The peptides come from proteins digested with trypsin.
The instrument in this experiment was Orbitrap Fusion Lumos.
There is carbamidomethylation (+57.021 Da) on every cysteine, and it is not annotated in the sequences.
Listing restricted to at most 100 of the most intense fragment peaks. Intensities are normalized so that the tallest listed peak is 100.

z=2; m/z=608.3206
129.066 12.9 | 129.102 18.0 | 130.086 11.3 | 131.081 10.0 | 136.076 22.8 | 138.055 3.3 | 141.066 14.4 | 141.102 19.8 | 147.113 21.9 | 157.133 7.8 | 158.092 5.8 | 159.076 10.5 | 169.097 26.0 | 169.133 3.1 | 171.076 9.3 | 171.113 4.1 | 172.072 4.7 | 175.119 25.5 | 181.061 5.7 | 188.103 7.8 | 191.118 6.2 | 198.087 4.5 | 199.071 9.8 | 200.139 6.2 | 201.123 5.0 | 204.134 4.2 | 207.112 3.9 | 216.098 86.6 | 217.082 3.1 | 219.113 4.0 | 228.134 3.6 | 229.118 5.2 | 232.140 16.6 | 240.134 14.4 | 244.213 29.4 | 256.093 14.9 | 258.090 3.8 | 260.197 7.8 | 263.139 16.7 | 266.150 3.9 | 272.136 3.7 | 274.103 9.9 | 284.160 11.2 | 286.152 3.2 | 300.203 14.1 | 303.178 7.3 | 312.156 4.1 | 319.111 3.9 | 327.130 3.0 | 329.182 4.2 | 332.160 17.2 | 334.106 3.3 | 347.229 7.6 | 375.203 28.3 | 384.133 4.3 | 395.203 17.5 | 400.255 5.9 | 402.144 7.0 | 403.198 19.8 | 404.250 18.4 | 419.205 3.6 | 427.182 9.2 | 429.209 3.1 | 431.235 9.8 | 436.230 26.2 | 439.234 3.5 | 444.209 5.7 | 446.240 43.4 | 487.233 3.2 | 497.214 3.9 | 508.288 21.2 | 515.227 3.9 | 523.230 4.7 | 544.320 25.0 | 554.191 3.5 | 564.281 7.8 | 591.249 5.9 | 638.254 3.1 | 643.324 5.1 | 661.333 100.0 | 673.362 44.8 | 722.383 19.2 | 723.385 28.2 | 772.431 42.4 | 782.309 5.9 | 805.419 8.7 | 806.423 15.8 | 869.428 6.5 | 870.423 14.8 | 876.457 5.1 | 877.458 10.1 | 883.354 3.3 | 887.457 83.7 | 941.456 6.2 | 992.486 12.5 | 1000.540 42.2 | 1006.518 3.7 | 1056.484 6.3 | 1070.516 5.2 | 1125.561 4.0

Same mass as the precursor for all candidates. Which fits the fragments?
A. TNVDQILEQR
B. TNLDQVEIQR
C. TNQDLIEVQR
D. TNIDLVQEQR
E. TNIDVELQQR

Answer: E (TNIDVELQQR).

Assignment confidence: confident, 99%
Fragment ions:
175.12 → y(1)
303.18 → y(2)
431.24 → y(3)
544.32 → y(4)
673.36 → y(5)
772.43 → y(6)
887.46 → y(7)
1000.54 → y(8)
216.10 → b(2)
329.18 → b(3)
444.21 → b(4)
158.09 → y(1)-NH3
286.15 → y(2)-NH3
198.09 → b(2)-H2O
199.07 → b(2)-NH3
312.16 → b(3)-NH3
427.18 → b(4)-NH3
188.10 → a(2)
Probably co-isolated: GTDAM[+15.9949]DVLYGR, charge 2, m/z 607.28; its peaks: b(2) 159.08, y(2) 232.14, b(3) 274.10, y(3) 395.20, y(4) 508.29, y(6) 722.38